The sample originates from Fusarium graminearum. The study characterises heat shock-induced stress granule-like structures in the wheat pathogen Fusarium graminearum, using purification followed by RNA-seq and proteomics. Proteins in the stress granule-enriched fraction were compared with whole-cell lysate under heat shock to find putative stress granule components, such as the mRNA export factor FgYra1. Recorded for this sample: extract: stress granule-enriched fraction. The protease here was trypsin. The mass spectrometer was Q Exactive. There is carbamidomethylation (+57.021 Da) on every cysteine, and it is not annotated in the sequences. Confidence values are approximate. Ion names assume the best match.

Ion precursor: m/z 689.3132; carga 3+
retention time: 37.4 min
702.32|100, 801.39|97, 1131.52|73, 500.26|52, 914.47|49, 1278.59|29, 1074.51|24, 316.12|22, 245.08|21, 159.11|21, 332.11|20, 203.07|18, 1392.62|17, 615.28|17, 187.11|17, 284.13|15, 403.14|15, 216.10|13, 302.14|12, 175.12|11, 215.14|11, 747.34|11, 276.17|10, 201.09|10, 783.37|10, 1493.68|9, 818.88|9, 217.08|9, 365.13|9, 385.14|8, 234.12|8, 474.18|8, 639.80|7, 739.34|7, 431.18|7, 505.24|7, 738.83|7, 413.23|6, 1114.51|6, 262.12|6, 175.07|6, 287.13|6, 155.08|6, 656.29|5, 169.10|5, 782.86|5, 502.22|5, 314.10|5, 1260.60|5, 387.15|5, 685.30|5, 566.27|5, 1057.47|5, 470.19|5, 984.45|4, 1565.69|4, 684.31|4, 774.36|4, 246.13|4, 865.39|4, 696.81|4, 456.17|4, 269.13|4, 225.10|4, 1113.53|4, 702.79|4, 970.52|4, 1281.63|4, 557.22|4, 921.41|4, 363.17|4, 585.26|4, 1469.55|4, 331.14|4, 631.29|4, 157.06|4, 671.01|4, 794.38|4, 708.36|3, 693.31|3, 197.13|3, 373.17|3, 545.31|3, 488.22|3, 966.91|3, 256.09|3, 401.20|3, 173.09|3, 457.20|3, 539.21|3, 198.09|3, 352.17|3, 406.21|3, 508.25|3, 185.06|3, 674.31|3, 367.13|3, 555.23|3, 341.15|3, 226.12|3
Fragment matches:
155.08,int AT-18
159.11,a2
169.10,b2-18
173.09,int AT
175.07,int SD-28
175.12,y1
185.06,int SD-18
187.11,b2
198.09,int TN-18
201.09,int EA
203.07,int SD
216.10,int TN
217.08,int DE-28
225.10,int SH
234.12,int NF-28
245.08,int DE
262.12,int NF
269.13,int ATN-18
276.17,y2
284.13,b3-18
287.13,int ATN
302.14,b3
314.10,int SDE-18
316.12,int DEA
331.14,int GCI
332.11,int SDE
363.17,int TNF
365.13,int FGC
373.17,int EAAT
387.15,int DEAA
401.20,y7^2
403.14,int SDEA
413.23,y3
431.18,b4
500.26,y4
502.22,b5
566.27,y10^2
615.28,y5
631.29,y11-17^2
639.80,y11^2
656.29,b7-18
674.31,b7
684.31,y6-18
685.30,y6-17
696.81,y12^2
702.32,y6
738.83,y13-17^2
747.34,y13^2
774.36,y14-17^2
782.86,y14^2
783.37,y7-18
801.39,y7
914.47,y8
1057.47,y9-17
1074.51,y9
1113.53,y10-18
1114.51,y10-17
1131.52,y10
1260.60,y11-18
1278.59,y11
1392.62,y12
1493.68,y13
Best hit: VSDEAATNFGCIVSDSHTR
Certainty: 99%
Modifications: only the fixed ones; Error: +0.3 ppm; Matched intensity: 84%; Bond coverage: 17 of 18; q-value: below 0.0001; Observed mass: 2064.918 Da